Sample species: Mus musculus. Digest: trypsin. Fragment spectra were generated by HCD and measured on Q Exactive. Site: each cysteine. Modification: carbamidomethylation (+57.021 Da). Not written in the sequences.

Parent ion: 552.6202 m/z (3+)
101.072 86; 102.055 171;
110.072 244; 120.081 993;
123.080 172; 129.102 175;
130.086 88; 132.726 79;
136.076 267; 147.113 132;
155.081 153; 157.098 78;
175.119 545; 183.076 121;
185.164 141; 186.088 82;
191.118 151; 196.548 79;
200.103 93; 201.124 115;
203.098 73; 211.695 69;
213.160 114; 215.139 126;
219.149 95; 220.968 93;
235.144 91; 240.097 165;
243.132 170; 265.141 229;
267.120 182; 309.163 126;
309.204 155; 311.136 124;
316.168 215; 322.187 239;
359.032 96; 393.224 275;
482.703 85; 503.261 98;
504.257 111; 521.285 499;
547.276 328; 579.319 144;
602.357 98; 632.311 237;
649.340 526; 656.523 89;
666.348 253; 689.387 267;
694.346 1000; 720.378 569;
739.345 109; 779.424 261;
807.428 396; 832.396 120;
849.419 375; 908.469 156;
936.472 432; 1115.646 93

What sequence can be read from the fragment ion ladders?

Precursor m/z 552.6202, charge 3+, neutral mass 1654.839 Da.

In the y series, reading runs from the C-terminus and begins at water plus a proton (19.018):
y1 175.119: +156.101 = R
y2 322.187: +147.068 = F
y3 393.224: +71.037 = A
y4 521.285: +128.061 = Q
y5 649.340: +128.055 = Q
y6 720.378: +71.038 = A
y7 849.419: +129.041 = E
Difference between MH+ and the last y ion: 806.43 = a gap of unknown composition

Reading the b ions from the N-terminus, with a proton (1.007) as the start:
b? 547.276: +546.269 = a gap of unknown composition
b? 694.346: +147.070 = F
b? 807.428: +113.082 = L/I
b? 936.472: +129.044 = E

Reading, N- to C-terminus: (546.269 Da)FLEAQQAFR (unresolved stretches are given as masses). L is written for L/I.

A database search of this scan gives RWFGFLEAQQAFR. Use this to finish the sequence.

RWFG accounts for the 546.269 gap (calc. 546.270).
The whole peptide comes to 1654.837 Da, against 1654.839 measured.

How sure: 0.99
Annotation:
mz,ion
175.119,y1
322.187,y2
393.224,y3
521.285,y4
649.340,y5
720.378,y6
849.419,y7
547.276,b4
694.346,b5
807.428,b6
936.472,b7
504.257,b8++
632.311,b10++
832.396,y7-NH3
666.348,a5
200.103,internal-AQ
215.139,internal-LE-CO
243.132,internal-LE
101.072,imm. Q
102.055,imm. E
120.081,imm. F